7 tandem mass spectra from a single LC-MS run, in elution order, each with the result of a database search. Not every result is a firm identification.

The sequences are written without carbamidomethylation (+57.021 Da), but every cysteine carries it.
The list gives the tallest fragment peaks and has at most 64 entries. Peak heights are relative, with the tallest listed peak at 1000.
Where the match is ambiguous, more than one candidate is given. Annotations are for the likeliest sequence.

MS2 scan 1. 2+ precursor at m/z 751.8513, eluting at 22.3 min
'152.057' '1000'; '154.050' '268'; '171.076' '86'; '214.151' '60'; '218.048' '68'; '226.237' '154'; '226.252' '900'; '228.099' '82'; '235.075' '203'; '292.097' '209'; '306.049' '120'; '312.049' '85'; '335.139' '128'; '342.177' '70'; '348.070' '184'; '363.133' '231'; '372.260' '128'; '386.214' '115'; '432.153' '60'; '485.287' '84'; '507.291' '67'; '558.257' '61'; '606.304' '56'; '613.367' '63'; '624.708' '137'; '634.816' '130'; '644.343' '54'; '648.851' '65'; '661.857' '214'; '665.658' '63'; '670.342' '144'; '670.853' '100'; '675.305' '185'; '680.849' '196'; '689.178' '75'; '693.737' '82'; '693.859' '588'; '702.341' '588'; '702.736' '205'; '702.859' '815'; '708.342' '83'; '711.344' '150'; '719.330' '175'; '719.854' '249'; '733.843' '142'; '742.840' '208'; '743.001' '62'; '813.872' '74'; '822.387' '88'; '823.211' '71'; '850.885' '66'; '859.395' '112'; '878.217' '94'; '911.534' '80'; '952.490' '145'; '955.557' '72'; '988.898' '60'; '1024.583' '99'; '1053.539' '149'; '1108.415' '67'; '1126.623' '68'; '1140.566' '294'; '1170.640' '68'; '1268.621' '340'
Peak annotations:
372.260	y(3)
711.344	y(6)
952.490	y(8)
1053.539	y(9)
1140.566	y(10)
606.304	y(11)²⁺
1268.621	y(12)
634.816	y(12)²⁺
235.075	b(2)
292.097	b(3)
363.133	b(4)
613.367	y(6)-H3PO4
955.557	y(9)-H3PO4
1170.640	y(12)-H3PO4
171.076	b(2)-CH4SO
228.099	b(3)-CH4SO
432.153	b(5)-H2O
335.139	a(4)
702.859	precursor-H3PO4²⁺
719.854	precursor-CH4SO²⁺
742.840	precursor-H2O²⁺
Assignment: SM(+15.99)GASTLQATS(+79.97)PKK - 95% or SM(+15.99)GASTLQAT(+79.97)SPKK - 5%
Calculated mass: 1501.6848 Da
Matched intensity: 35%

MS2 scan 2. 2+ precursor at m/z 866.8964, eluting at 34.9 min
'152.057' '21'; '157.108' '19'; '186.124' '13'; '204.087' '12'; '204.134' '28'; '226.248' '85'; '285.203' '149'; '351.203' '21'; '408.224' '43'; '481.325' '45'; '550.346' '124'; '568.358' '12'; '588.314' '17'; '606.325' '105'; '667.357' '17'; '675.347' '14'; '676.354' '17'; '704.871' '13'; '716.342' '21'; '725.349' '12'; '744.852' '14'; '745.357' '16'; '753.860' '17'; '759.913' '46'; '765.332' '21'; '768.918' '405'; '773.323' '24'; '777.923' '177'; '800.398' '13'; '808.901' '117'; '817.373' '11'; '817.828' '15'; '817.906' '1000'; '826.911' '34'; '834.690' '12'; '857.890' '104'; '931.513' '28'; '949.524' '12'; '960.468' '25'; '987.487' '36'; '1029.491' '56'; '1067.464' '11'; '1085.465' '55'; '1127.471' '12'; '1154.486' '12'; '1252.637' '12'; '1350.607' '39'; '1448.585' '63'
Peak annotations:
204.134	y(2)
351.203	y(3)
408.224	y(4)
606.325	y(6)
773.323	y(7)
1085.465	y(10)
1448.585	y(13)
285.203	b(2)
481.325	b(4)
960.468	b(8)
1127.471	b(9)
765.332	b(13)²⁺
186.124	y(2)-H2O
588.314	y(6)-H2O
675.347	y(7)-H3PO4
987.487	y(10)-H3PO4
1067.464	y(10)-H2O
1154.486	y(11)-H3PO4
1350.607	y(13)-H3PO4
550.346	b(5)-H3PO4
1029.491	b(9)-H3PO4
716.342	b(13)-H3PO4²⁺
744.852	b(14)-H3PO4²⁺
817.906	precursor-H3PO4²⁺
857.890	precursor-H2O²⁺
745.357	b(14)-H3PO4²⁺+i
Assignment: RKPVS(+79.97)PSQS(+79.97)PTGFGK - 98%
Calculated mass: 1731.7747 Da
Matched intensity: 65%

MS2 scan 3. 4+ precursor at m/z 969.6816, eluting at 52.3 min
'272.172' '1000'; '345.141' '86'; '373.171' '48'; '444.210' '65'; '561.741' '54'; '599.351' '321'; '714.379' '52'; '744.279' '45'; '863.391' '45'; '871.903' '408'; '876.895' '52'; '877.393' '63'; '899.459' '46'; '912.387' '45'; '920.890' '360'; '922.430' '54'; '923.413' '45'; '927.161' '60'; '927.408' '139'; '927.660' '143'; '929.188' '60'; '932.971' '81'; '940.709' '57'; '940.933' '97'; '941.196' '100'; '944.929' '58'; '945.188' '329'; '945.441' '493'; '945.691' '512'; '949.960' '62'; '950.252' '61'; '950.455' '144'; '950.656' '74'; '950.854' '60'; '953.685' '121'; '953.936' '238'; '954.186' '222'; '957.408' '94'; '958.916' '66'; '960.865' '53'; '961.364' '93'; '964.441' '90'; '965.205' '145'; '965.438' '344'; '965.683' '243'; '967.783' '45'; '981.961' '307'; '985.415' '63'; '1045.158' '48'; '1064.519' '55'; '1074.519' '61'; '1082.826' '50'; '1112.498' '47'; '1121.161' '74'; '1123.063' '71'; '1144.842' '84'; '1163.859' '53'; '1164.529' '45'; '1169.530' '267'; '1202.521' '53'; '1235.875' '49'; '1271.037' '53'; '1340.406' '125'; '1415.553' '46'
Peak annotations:
272.172	y(2)
744.279	y(6)
985.415	y(8)
561.741	y(9)²⁺
876.895	y(16)²⁺
981.961	y(18)²⁺
1074.519	y(20)²⁺
967.783	y(27)³⁺
1082.826	y(30)³⁺
1121.161	y(31)³⁺
1144.842	y(32)³⁺
1235.875	y(35)³⁺
927.161	y(35)⁴⁺
373.171	b(4)
444.210	b(5)
1415.553	b(14)
957.408	b(19)²⁺
964.441	b(29)³⁺
932.971	y(18)-H3PO4²⁺
949.960	y(18)-CH4SO²⁺
945.188	precursor-H3PO4⁴⁺
953.685	precursor-CH4SO⁴⁺
965.438	precursor-NH3⁴⁺
345.141	internal SEQ
877.393	y(16)²⁺+i
927.408	y(35)⁴⁺+i
927.660	y(35)⁴⁺+2i
945.441	precursor-H3PO4⁴⁺+i
945.691	precursor-H3PO4⁴⁺+2i
953.936	precursor-CH4SO⁴⁺+i
954.186	precursor-CH4SO⁴⁺+2i
965.683	precursor-NH3⁴⁺+i
Assignment: VASDAADESEHSSEQGQGKPLANSLSSAHLQSM(+15.99)GT(+79.97)PR - 70% or VASDAADESEHSSEQGQGKPLANSLSSAHLQS(+79.97)M(+15.99)GTPR - 20%

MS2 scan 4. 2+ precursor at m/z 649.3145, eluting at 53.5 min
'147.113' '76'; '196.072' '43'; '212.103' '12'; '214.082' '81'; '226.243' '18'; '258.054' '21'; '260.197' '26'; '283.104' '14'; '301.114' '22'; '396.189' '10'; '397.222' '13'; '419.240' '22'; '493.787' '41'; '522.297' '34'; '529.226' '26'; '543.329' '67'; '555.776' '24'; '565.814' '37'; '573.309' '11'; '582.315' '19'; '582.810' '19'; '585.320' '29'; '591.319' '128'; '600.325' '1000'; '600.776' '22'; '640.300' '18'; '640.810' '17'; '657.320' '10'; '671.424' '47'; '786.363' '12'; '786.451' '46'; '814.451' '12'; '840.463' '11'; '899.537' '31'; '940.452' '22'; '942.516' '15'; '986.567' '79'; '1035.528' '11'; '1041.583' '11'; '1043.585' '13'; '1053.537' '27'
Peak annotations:
147.113	y(1)
260.197	y(2)
543.329	y(4)
671.424	y(5)
786.451	y(6)
899.537	y(7)
986.567	y(8)
493.787	y(8)²⁺
1043.585	y(9)
522.297	y(9)²⁺
565.814	y(10)²⁺
214.082	b(3)-H3PO4
301.114	b(4)-H3PO4
529.226	b(6)-H3PO4
657.320	b(7)-H3PO4
940.452	b(9)-H3PO4
1053.537	b(10)-H3PO4
600.325	precursor-H3PO4²⁺
397.222	internal PWL
Assignment: S(+79.97)SGSLDKPWLK - 98%
Calculated mass: 1296.6115 Da
Matched intensity: 77%

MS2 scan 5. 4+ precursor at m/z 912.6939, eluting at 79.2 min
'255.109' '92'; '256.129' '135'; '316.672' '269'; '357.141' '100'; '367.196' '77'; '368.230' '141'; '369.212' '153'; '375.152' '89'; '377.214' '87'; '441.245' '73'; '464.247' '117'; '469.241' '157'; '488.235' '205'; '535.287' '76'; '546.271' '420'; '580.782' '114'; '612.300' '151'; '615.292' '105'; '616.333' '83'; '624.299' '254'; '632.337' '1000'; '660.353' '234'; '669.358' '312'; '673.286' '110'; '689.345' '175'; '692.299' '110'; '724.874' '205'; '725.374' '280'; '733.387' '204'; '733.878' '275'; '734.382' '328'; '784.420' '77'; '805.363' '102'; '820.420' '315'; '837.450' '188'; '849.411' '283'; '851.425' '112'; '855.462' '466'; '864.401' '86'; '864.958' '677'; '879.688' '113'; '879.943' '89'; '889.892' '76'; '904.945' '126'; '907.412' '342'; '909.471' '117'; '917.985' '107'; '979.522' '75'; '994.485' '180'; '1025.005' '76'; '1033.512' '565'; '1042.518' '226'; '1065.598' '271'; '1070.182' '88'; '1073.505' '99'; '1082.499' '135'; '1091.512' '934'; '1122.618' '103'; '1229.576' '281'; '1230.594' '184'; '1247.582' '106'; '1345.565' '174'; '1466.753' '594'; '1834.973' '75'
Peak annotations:
377.214	y(3)
464.247	y(4)
535.287	y(5)
632.337	y(6)
316.672	y(6)²⁺
733.387	y(7)
367.196	y(7)²⁺
820.420	y(8)
994.485	y(10)
546.271	y(11)²⁺
1345.565	y(13)
673.286	y(13)²⁺
907.412	y(19)²⁺
375.152	b(4)
488.235	b(5)
616.333	b(6)
784.420	b(8)
855.462	b(9)
1065.598	b(11)
1122.618	b(12)
669.358	b(14)²⁺
1466.753	b(15)
733.878	b(15)²⁺
1834.973	b(19)
917.985	b(19)²⁺
580.782	y(12)-H3PO4²⁺
1247.582	y(13)-H3PO4
624.299	y(13)-H3PO4²⁺
1042.518	y(23)-H3PO4²⁺
1082.499	y(23)-H2O²⁺
357.141	b(4)-H2O
837.450	b(9)-H2O
660.353	b(14)-H2O²⁺
724.874	b(15)-H2O²⁺
909.471	b(19)-NH3²⁺
256.129	internal PGT
368.230	internal KPAA
369.212	internal PGTL
469.241	internal PSGAGV
612.300	internal PIGNTE
725.374	b(15)-H2O²⁺+i
734.382	b(15)²⁺+i
Assignment: SESALKPAAPIGNTEPGTLPSGAGVSS(+79.97)PSSSTPASTTR - 95%
Calculated mass: 3646.7363 Da
Matched intensity: 67%

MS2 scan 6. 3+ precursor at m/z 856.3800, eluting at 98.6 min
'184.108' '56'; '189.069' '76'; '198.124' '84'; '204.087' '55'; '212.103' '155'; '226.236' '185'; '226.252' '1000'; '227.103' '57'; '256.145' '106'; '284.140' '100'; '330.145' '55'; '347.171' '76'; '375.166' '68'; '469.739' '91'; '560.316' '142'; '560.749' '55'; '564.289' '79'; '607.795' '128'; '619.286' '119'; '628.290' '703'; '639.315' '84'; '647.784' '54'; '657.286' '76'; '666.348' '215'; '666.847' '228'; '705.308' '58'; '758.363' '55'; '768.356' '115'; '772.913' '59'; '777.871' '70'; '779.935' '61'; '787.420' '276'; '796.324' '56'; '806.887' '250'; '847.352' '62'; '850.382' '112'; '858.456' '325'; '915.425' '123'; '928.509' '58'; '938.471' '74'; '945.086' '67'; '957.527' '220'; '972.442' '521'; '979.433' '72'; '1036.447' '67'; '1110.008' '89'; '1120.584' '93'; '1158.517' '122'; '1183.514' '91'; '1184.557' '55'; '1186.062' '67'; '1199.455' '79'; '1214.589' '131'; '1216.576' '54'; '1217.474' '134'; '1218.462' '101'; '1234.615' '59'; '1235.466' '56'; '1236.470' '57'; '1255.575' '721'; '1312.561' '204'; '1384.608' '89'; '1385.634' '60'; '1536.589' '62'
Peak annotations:
639.315	y(5)
768.356	y(6)
915.425	y(7)
972.442	y(8)
1158.517	y(9)
1255.575	y(10)
628.290	y(10)²⁺
1384.608	y(11)
979.433	b(10)
1036.447	b(11)
1183.514	b(12)
1312.561	b(13)
705.308	b(14)²⁺
619.286	y(10)-H2O²⁺
198.124	b(2)-H3PO4
938.471	b(11)-H3PO4
469.739	b(11)-H3PO4²⁺
1214.589	b(13)-H3PO4
607.795	b(13)-H3PO4²⁺
647.784	b(13)-H2O²⁺
777.871	b(16)-H3PO4²⁺
850.382	precursor-H2O³⁺
227.103	internal EP
256.145	internal PW-CO
284.140	internal PW
Assignment: S(+79.97)KPASAAGTQGFEPWGFETESFR - 60% or SKPAS(+79.97)AAGTQGFEPWGFETESFR - 25% or SKPASAAGT(+79.97)QGFEPWGFETESFR - 5%

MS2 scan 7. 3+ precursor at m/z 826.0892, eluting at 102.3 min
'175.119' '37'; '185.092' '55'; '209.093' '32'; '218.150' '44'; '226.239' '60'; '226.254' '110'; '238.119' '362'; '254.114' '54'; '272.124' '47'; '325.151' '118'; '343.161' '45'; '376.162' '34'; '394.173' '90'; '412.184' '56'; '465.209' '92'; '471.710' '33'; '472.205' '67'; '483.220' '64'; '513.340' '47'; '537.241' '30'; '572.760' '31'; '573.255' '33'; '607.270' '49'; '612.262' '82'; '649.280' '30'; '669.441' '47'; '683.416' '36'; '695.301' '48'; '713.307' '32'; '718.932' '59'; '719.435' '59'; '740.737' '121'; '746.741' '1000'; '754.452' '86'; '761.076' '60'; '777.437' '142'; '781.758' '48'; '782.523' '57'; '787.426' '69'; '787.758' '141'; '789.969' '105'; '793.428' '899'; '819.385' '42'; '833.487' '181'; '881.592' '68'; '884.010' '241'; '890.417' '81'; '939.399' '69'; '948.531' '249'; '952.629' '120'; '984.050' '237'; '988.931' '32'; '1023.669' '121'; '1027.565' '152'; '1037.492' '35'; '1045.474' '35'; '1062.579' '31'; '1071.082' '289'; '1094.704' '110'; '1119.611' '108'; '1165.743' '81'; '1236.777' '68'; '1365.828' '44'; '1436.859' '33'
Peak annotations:
218.150	y(2)
513.340	y(5)
669.441	y(6)
782.523	y(7)
881.592	y(8)
952.629	y(9)
1023.669	y(10)
1094.704	y(11)
1165.743	y(12)
1236.777	y(13)
1365.828	y(14)
683.416	y(14)²⁺
1436.859	y(15)
718.932	y(15)²⁺
754.452	y(16)²⁺
789.969	y(17)²⁺
833.487	y(18)²⁺
884.010	y(19)²⁺
948.531	y(20)²⁺
984.050	y(21)²⁺
1027.565	y(22)²⁺
1071.082	y(23)²⁺
1119.611	y(24)²⁺
746.741	y(24)³⁺
1062.579	y(23)-NH3²⁺
238.119	b(3)-H3PO4
325.151	b(4)-H3PO4
412.184	b(5)-H3PO4
483.220	b(6)-H3PO4
612.262	b(7)-H3PO4
713.307	b(8)-H3PO4
793.428	precursor-H3PO4³⁺
185.092	internal PS
254.114	internal PSS-H2O
272.124	internal PSS
343.161	internal APSS
472.205	internal PSSAE
573.255	internal PSSAET
719.435	y(15)²⁺+i
Assignment: S(+79.97)APSSAETSAAAEAAAAAVIRPVVAK - 99%
Calculated mass: 2475.2370 Da
Matched intensity: 78%

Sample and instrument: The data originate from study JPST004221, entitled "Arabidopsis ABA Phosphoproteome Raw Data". The sample comes from Arabidopsis thaliana. Experimental condition: strain: Col-0; genotype: wild type; material: shoot; treatment: abscisic acid (ABA); dose: 50 µM; time: 90 min; extract: phosphopeptide enrichment (HAMMOC). Enzymatic digestion was performed using trypsin. Fragmentation: HCD; instrument: Q Exactive.